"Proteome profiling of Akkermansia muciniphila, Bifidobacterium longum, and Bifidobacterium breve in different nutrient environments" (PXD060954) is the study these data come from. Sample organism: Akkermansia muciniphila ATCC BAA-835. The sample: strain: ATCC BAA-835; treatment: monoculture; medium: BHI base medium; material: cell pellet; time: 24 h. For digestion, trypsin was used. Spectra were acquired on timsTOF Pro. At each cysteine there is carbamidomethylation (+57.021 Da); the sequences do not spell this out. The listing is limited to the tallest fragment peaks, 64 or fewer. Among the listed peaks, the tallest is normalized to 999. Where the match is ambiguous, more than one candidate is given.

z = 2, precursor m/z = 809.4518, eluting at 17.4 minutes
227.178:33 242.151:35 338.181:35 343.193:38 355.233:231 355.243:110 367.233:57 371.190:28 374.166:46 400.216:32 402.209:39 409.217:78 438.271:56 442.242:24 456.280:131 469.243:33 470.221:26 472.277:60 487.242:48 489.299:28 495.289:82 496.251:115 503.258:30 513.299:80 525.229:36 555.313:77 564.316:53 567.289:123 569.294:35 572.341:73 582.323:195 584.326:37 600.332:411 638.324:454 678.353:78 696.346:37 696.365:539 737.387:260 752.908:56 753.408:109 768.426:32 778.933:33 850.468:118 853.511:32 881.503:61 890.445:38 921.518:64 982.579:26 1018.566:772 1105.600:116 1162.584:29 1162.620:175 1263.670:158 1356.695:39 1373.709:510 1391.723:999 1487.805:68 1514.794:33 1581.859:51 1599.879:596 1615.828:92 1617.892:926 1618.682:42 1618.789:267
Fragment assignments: 227.178 = b2; 242.151 = internal-IQ; 338.181 = y2; 355.233 = b3; 374.166 = internal-QTGS; 400.216 = internal-IQTG; 409.217 = y3; 438.271 = b4-H2O; 456.280 = b4; 495.289 = b5-H2O; 496.251 = y4; 513.299 = b5; 567.289 = y5; 572.341 = a6; 582.323 = b6-H2O; 600.332 = b6; 638.324 = y6; 696.365 = y14 2+; 737.387 = y7; 752.908 = y15 2+; 768.426 = b8; 850.468 = y8; 853.511 = a9; 881.503 = b9; 921.518 = y9; 1018.566 = y10; 1105.600 = y11; 1162.620 = y12; 1263.670 = y13; 1373.709 = y14-H2O; 1391.723 = y14; 1487.805 = y15-NH3; 1617.892 = precursor
Match: LIQTGSPALVAASAYR (0.99)
Mods: none; Molecular formula: C72H120N20O22; Error: +0.3 ppm; Explained intensity: 76%; Bond coverage: 14 of 15; Stretches of unproven order: Y15-R16